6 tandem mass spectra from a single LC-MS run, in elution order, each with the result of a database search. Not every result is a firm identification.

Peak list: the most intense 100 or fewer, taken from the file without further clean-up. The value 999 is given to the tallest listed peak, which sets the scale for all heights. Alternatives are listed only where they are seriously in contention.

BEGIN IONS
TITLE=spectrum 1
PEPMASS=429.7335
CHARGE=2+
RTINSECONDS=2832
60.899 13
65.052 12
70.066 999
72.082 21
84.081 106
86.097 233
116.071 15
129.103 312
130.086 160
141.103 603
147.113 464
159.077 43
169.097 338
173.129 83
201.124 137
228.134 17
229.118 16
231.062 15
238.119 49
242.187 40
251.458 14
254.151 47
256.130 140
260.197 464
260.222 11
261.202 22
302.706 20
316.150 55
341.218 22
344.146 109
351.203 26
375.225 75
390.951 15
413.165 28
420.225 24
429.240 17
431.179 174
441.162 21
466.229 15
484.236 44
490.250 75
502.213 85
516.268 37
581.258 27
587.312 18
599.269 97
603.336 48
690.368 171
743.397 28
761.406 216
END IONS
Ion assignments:
| m/z | ion |
|---|---|
| 70.066 | imm. P |
| 141.103 | a2 |
| 147.113 | y1 |
| 260.197 | y2 |
| 169.097 | b2 |
| 129.103 | y1-H2O |
| 86.097 | imm. L/I |
| 761.406 | y7 |
| 431.179 | internal-SLDD |
| 690.368 | y6 |
| 130.086 | y1-NH3 |
| 256.130 | b3 |
| 201.124 | internal-SL |
| 344.146 | internal-LDD |
| 84.081 | imm. K-NH3 |
| 599.269 | b6 |
| 173.129 | internal-SL-CO |
| 375.225 | y3 |
| 490.250 | y4 |
| 316.150 | internal-SLD |
| 238.119 | b3-H2O |
| 603.336 | y5 |
| 484.236 | b5 |
| 159.077 | internal-AS |
| 242.187 | y2-H2O |
| 743.397 | y7-H2O |
| 581.258 | b6-H2O |
| 351.203 | b4-H2O |
| 261.202 | y2 M+1 |
| 228.134 | a3 |
| 229.118 | internal-LD |
| 466.229 | b5-H2O |
| 231.062 | internal-DD |
Match: PASLDDIK 99%
Calculated monoisotopic mass: 857.4494 Da
Mass error: +3.5 ppm
Measured neutral mass: 857.452 Da
Order not shown by the fragments: none

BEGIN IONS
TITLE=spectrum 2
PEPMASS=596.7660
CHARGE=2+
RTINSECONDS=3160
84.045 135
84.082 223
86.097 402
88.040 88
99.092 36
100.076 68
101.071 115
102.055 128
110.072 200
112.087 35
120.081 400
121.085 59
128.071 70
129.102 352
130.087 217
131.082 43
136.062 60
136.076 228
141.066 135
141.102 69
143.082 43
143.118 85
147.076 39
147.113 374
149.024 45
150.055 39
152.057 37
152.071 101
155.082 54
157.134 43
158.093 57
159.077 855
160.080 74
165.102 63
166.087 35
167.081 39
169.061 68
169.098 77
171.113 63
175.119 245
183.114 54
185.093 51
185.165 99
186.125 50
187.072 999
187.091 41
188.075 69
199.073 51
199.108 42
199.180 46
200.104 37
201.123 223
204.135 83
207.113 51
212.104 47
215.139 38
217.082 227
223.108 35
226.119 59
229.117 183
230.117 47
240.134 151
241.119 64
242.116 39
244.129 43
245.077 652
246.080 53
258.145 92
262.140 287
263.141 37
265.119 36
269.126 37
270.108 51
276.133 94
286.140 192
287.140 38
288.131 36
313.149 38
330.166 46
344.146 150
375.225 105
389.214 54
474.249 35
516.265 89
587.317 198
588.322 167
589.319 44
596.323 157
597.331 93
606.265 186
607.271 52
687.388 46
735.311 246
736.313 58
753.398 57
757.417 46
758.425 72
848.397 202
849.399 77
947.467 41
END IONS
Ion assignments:
| m/z | ion |
|---|---|
| 245.077 | b2 |
| 86.097 | imm. L/I |
| 735.311 | y6 |
| 175.119 | y1 |
| 217.082 | a2 |
| 848.397 | y7 |
| 606.265 | y5 |
| 344.146 | b3 |
| 84.045 | imm. E-H2O |
| 102.055 | imm. E |
| 88.040 | a1 |
| 849.399 | y7 M+1 |
| 736.313 | y6 M+1 |
| 158.093 | y1-NH3 |
| 389.214 | y3 |
| 246.080 | b2 M+1 |
| 607.271 | y5 M+1 |
| 947.467 | y8 |
| 112.087 | imm. R-NH3 |
Match: DEVIEGC[Carbamidomethyl]VDR as its M+1 isotope 90%
Calculated monoisotopic mass: 1190.5238 Da
Measured neutral mass: 1191.517 Da (M+1 peak)
Order not shown by the fragments: D1-E2, G6-C7, V8-D9

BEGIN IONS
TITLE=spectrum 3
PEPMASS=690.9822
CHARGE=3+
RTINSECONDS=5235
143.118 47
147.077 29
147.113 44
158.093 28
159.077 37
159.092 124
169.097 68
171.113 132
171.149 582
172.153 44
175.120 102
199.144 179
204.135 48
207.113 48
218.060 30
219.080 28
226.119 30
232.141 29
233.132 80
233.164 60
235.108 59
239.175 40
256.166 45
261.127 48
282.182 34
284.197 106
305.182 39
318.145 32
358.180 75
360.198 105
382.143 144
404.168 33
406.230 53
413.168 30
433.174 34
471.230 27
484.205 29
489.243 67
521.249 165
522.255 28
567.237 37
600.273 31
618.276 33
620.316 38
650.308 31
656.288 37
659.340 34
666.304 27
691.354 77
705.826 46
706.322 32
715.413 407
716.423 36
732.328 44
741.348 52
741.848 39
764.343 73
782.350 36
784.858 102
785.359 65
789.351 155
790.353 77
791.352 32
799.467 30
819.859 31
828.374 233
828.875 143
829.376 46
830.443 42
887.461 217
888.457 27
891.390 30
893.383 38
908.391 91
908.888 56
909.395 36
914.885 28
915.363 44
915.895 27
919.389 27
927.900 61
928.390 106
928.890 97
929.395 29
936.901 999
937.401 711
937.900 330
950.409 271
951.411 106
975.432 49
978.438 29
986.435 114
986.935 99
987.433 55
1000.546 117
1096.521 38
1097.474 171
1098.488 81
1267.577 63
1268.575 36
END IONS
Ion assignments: none
Match: none found
Measured neutral mass: 2069.925 Da

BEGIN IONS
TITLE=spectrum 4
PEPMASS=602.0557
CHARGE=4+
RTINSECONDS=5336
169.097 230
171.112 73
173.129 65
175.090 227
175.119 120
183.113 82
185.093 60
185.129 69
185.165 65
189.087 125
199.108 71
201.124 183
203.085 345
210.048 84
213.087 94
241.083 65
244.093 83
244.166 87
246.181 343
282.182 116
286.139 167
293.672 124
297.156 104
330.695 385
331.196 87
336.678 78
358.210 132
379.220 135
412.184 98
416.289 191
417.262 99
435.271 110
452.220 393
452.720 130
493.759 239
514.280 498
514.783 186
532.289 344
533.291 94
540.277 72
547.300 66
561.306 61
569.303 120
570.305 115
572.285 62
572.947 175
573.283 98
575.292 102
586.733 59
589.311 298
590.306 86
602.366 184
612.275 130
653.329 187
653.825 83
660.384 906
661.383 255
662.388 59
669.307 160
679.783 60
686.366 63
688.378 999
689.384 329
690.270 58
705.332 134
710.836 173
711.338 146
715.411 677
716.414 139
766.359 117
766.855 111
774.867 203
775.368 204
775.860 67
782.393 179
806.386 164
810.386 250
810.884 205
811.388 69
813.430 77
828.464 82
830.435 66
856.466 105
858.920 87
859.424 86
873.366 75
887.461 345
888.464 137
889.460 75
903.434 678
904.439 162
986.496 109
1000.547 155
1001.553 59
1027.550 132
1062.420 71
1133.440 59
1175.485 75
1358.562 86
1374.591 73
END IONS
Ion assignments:
| m/z | ion |
|---|---|
| 688.378 | b6 |
| 660.384 | a6 |
| 514.280 | y10^2 |
| 532.289 | b4 |
| 246.181 | y2 |
| 689.384 | b6 M+1 |
| 589.311 | b5 |
| 661.383 | a6 M+1 |
| 810.386 | y15^2 |
| 810.884 | y15^2 M+1 |
| 775.368 | y14^2 M+1 |
| 774.867 | y14^2 |
| 416.289 | y4 |
| 653.329 | y12^2 |
| 514.783 | y10^2 M+1 |
| 572.947 | y16^3 |
| 710.836 | y13^2 |
| 286.139 | internal-DGI |
| 711.338 | y13^2 M+1 |
| 1027.550 | y10 |
| 612.275 | internal-PRDADG |
| 766.359 | b14^2 |
| 766.855 | b14^2 M+1 |
| 856.466 | b8 |
| 297.156 | internal-PAQ |
| 417.262 | b3 |
| 412.184 | internal-PAQD |
| 573.283 | y16^3 M+1 |
| 533.291 | b4 M+1 |
| 858.920 | y16^2 |
| 859.424 | y16^2 M+1 |
| 244.093 | internal-ADG |
| 811.388 | y15^2 M+2 |
| 572.285 | b5-NH3 |
| 662.388 | a6 M+2 |
| 690.270 | internal-PAQDYD |
Match: IFRN[Deamidated]GVPAQDYDGPRDADGIVK as its M+1 isotope 90%
Calculated monoisotopic mass: 2403.1819 Da
Measured neutral mass: 2404.194 Da (M+1 peak)
Order not shown by the fragments: I1-R3, Y11-D12, G13-P14, R15-D18, G19-I20, V21-K22

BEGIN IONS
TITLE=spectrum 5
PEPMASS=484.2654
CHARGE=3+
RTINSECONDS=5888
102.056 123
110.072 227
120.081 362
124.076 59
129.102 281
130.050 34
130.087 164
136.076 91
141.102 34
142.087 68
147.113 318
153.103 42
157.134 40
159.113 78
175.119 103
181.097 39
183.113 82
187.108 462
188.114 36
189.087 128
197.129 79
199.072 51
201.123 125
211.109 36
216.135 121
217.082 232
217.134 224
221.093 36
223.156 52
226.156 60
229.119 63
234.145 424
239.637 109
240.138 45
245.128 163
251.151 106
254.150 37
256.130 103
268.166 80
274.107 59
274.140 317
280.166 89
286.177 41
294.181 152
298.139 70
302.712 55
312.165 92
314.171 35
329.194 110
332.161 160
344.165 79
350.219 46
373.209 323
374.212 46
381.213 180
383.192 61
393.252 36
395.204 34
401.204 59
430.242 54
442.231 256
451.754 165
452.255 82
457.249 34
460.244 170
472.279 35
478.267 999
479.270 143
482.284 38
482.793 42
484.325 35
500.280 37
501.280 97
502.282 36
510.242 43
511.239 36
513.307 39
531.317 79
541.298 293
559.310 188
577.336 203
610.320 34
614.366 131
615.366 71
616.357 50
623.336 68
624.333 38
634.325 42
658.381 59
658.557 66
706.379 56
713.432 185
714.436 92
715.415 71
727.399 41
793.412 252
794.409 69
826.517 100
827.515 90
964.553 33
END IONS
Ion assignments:
| m/z | ion |
|---|---|
| 478.267 | y4 |
| 187.108 | b3^2 |
| 234.145 | y2 |
| 120.081 | imm. F |
| 373.209 | b3 |
| 147.113 | y1 |
| 274.140 | b2 |
| 541.298 | b5-H2O |
| 129.102 | y1-H2O |
| 442.231 | b4-H2O |
| 793.412 | y7 |
| 217.082 | internal-SE |
| 217.134 | internal-PF-CO |
| 577.336 | y5 |
| 559.310 | b5 |
| 381.213 | y3 |
| 460.244 | b4 |
| 130.087 | y1-NH3 |
| 245.128 | internal-PF |
| 332.161 | internal-PFS |
| 479.270 | y4 M+1 |
| 189.087 | internal-SE-CO |
| 201.123 | internal-EV-CO |
| 102.056 | imm. E |
| 216.135 | y2-H2O |
| 239.637 | y4^2 |
| 256.130 | b2-H2O |
| 280.166 | y5-H2O^2 |
| 531.317 | a5 |
| 197.129 | internal-VP |
| 794.409 | y7 M+1 |
| 229.119 | internal-EV |
| 658.381 | b6 |
| 706.379 | y6 |
| 199.072 | internal-SE-H2O |
| 374.212 | b3 M+1 |
| 240.138 | y4^2 M+1 |
| 286.177 | internal-K[Carboxymethyl]V |
| 727.399 | b7-H2O |
| 211.109 | internal-EV-H2O |
| 472.279 | internal-K[Carboxymethyl]VSV |
Match: SK[Carboxymethyl]VSVVSEVPFSK 75%
Measured neutral mass: 1449.774 Da

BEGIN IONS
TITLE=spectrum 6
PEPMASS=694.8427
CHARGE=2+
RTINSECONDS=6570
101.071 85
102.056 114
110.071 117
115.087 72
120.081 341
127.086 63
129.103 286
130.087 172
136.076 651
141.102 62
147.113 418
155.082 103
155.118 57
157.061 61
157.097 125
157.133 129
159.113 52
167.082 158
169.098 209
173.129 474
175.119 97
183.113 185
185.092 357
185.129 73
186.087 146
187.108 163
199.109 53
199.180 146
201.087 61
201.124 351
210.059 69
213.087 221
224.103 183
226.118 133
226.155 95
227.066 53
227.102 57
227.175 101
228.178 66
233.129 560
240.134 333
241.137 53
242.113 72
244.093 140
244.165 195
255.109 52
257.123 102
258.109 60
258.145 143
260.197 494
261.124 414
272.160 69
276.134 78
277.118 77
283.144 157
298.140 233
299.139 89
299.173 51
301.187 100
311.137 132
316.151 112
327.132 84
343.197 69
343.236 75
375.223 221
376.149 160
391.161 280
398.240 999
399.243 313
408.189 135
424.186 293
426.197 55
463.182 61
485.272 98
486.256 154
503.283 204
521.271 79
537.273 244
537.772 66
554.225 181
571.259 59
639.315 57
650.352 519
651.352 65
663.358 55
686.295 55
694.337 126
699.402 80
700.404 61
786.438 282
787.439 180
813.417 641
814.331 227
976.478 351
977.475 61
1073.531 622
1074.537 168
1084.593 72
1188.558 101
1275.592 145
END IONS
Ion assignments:
| m/z | ion |
|---|---|
| 1073.531 | y11 |
| 147.113 | y1 |
| 201.124 | y2-NH3 |
| 129.103 | y1-H2O |
| 298.140 | b3-NH3 |
| 503.283 | y5 |
| 183.113 | b2-NH3 |
| 130.087 | y1-NH3 |
| 1074.537 | y11 M+1 |
| 486.256 | y5-NH3 |
| 258.145 | y3-NH3 |
| 694.337 | p^2 |
| 102.056 | imm. E |
| 1188.558 | y12 |
| 485.272 | y5-H2O |
Match: KADPTDEAGVEGAK as its M+1 isotope 40%
Measured neutral mass: 1387.671 Da (M+1 peak)

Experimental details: The study covers Caenorhabditis elegans and Homo sapiens. Cleaved with trypsin. Spectra from Q Exactive HF, fragmentation method HCD.